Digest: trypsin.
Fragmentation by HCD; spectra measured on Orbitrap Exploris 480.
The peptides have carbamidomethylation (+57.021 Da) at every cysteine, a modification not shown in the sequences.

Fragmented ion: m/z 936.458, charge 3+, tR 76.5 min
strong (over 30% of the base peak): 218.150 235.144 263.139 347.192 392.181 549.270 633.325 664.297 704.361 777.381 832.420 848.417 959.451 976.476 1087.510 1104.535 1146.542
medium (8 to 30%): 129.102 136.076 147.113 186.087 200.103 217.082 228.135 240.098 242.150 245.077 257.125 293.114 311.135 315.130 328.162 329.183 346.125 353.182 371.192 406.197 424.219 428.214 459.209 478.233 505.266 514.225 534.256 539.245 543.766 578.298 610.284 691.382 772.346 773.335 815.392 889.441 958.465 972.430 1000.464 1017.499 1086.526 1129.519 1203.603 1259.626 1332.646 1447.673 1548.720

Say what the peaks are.
129.102 [y1-H2O+] | 136.076 [Imm-Y] | 147.113 [y1+] | 186.087 [internal QG] | 200.103 [internal QA] | 217.082 [internal TD] | 218.150 [y2+] | 228.135 [internal VQ] | 235.144 [a2+] | 242.150 [internal LQ] | 245.077 [internal DE] | 257.125 [internal QQ] | 263.139 [b2+] | 293.114 [internal YE] | 315.130 [internal GQE] | 328.162 [internal QAQ] | 329.183 [y3-H2O+] | 346.125 [internal TDE] | 347.192 [y3+] | 353.182 [internal ELQ-H2O] | 371.192 [internal ELQ] | 392.181 [b3+] | 406.197 [internal YEL] | 428.214 [internal GQEL] | 459.209 [internal ELTD] | 478.233 [y4+] | 505.266 [b4+] | 534.256 [internal YELQ] | 543.766 [y10-H2O++] | 549.270 [y5+] | 633.325 [b5+] | 664.297 [y6+] | 704.361 [b6+] | 777.381 [y7+] | 815.392 [b7-NH3+] | 832.420 [b7+] | 848.417 [y8+] | 889.441 [b8+] | 958.465 [y9-H2O+] | 959.451 [y9-NH3+] | 976.476 [y9+] | 1000.464 [b9-NH3+] | 1017.499 [b9+] | 1086.526 [y10-H2O+] | 1087.510 [y10-NH3+] | 1104.535 [y10+] | 1129.519 [b10-NH3+] | 1146.542 [b10+] | 1203.603 [y11+] | 1259.626 [b11+] | 1332.646 [y12+] | 1447.673 [y13+] | 1548.720 [y14+]

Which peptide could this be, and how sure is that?
1) VYELQAQGQELTDEVQQAIDAMEAK - 90%

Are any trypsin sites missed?
Zero missed sites.